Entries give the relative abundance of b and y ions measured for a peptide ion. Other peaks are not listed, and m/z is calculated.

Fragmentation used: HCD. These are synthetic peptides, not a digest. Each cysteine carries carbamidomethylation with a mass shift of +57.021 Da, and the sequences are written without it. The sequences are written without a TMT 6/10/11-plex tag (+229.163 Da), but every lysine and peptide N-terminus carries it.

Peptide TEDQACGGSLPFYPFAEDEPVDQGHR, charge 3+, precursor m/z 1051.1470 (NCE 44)
1. {175.1190, 32%} <y(1)>
2. {312.1779, 3%} <y(2)>
3. {331.2179, 17%} <b(1)>
4. {369.1993, 8%} <y(3)>
5. {460.2605, 20%} <b(2)>
6. {497.2579, 53%} <y(4)>
7. {575.2874, 100%} <b(3)>
8. {612.2849, 6%} <y(5)>
9. {703.3460, 65%} <b(4)>
10. {711.3533, 2%} <y(6)>
11. {774.3831, 49%} <b(5)>
12. {808.4060, 24%} <y(7)>
13. {934.4138, 14%} <b(6)>
14. {937.4486, 12%} <y(8)>
15. {991.4352, 11%} <b(7)>
16. {1048.4567, 21%} <b(8)>
17. {1052.4756, 5%} <y(9)>
18. {1109.5137, 5%} <y(20)(2+)>
19. {1135.4888, 21%} <b(9)>
20. {1181.5182, 2%} <y(10)>
21. {1248.5728, 3%} <b(10)>
22. {1252.5553, 3%} <y(11)>
23. {1399.6237, 2%} <y(12)>
24. {1496.6764, 3%} <y(13)>

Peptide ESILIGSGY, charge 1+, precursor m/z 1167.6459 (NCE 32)
1. {359.2128, 12%} <b(1)>
2. {446.2448, 28%} <b(2)>
3. {496.2402, 1%} <y(5)>
4. {559.3289, 62%} <b(3)>
5. {672.4130, 100%} <b(4)>
6. {785.4970, 40%} <b(5)>
7. {842.5185, 16%} <b(6)>
8. {929.5505, 9%} <b(7)>
9. {986.5720, 4%} <b(8)>

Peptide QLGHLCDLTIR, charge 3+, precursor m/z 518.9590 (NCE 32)
1. {175.1190, 23%} <y(1)>
2. {288.2030, 3%} <y(2)>
3. {333.2003, 100%} <b(4)(2+)>
4. {358.2288, 9%} <b(1)>
5. {389.1998, 3%} <y(6)(2+)>
6. {389.2507, 9%} <y(3)>
7. {389.7423, 21%} <b(5)(2+)>
8. {445.7419, 8%} <y(7)(2+)>
9. {469.7576, 10%} <b(6)(2+)>
10. {471.3128, 9%} <b(2)>
11. {502.3347, 26%} <y(4)>
12. {514.2713, 10%} <y(8)(2+)>
13. {527.2711, 24%} <b(7)(2+)>
14. {528.3343, 76%} <b(3)>
15. {583.8131, 6%} <b(8)(2+)>
16. {617.3617, 39%} <y(5)>
17. {634.3370, 6%} <b(9)(2+)>
18. {665.3932, 46%} <b(4)>
19. {777.3923, 96%} <y(6)>
20. {890.4764, 51%} <y(7)>
21. {1027.5353, 2%} <y(8)>
22. {1084.5568, 3%} <y(9)>

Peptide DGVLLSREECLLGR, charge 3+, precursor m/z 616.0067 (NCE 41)
1. {175.1190, 57%} <y(1)>
2. {232.1404, 20%} <y(2)>
3. {345.1971, 15%} <b(1)>
4. {345.2245, 8%} <y(3)>
5. {402.2186, 27%} <b(2)>
6. {458.3085, 13%} <y(4)>
7. {485.7978, 9%} <b(7)(2+)>
8. {501.2870, 100%} <b(3)>
9. {516.7664, 4%} <y(8)(2+)>
10. {550.3191, 4%} <b(8)(2+)>
11. {560.2824, 6%} <y(9)(2+)>
12. {614.3711, 83%} <b(4)>
13. {614.8404, 33%} <b(9)(2+)>
14. {616.8244, 5%} <y(10)(2+)>
15. {618.3392, 28%} <y(5)>
16. {673.3665, 9%} <y(11)(2+)>
17. {694.8557, 48%} <b(10)(2+)>
18. {722.9007, 2%} <y(12)(2+)>
19. {727.4551, 23%} <b(5)>
20. {747.3818, 24%} <y(6)>
21. {751.3978, 77%} <b(11)(2+)>
22. {807.9398, 5%} <b(12)(2+)>
23. {814.4872, 7%} <b(6)>
24. {876.4244, 27%} <y(7)>

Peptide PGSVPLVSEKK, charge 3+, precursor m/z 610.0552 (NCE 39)
1. {367.2704, 23%} <y(2)(2+)>
2. {376.2757, 49%} <y(1)>
3. {384.2444, 11%} <b(2)>
4. {431.7917, 7%} <y(3)(2+)>
5. {471.2765, 51%} <b(3)>
6. {475.3078, 26%} <y(4)(2+)>
7. {524.8420, 15%} <y(5)(2+)>
8. {570.3448, 81%} <b(4)>
9. {581.3840, 4%} <y(6)(2+)>
10. {629.9104, 100%} <y(7)(2+)>
11. {679.4446, 11%} <y(8)(2+)>
12. {722.9606, 5%} <y(9)(2+)>
13. {726.9449, 9%} <b(10)(2+)>
14. {733.5336, 12%} <y(2)>
15. {751.4713, 5%} <y(10)(2+)>
16. {780.4817, 21%} <b(6)>
17. {862.5762, 7%} <y(3)>
18. {879.5501, 11%} <b(7)>
19. {949.6083, 27%} <y(4)>
20. {1048.6766, 9%} <y(5)>
21. {1095.6248, 5%} <b(9)>
22. {1258.8135, 35%} <y(7)>

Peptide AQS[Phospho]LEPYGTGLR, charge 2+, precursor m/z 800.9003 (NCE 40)
1. {175.1190, 81%} <y(1)>
2. {288.2030, 6%} <y(2)>
3. {301.2073, 83%} <b(1)>
4. {345.2245, 14%} <y(3)>
5. {429.2659, 43%} <b(2)>
6. {446.2722, 8%} <y(4)>
7. {503.2936, 17%} <y(5)>
8. {666.3569, 5%} <y(6)>
9. {763.4097, 100%} <y(7)>
10. {838.3909, 9%} <b(5)>
11. {892.4523, 8%} <y(8)>
12. {1005.5364, 14%} <y(9)>

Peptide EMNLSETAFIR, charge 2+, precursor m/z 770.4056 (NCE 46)
1. {175.1190, 66%} <y(1)>
2. {288.2030, 7%} <y(2)>
3. {359.2128, 100%} <b(1)>
4. {435.2714, 5%} <y(3)>
5. {490.2533, 22%} <b(2)>
6. {506.3085, 5%} <y(4)>
7. {604.2962, 63%} <b(3)>
8. {607.3562, 14%} <y(5)>
9. {717.3802, 24%} <b(4)>
10. {804.4123, 17%} <b(5)>
11. {933.4549, 18%} <b(6)>
12. {1034.5026, 10%} <b(7)>
13. {1181.5983, 7%} <y(10)>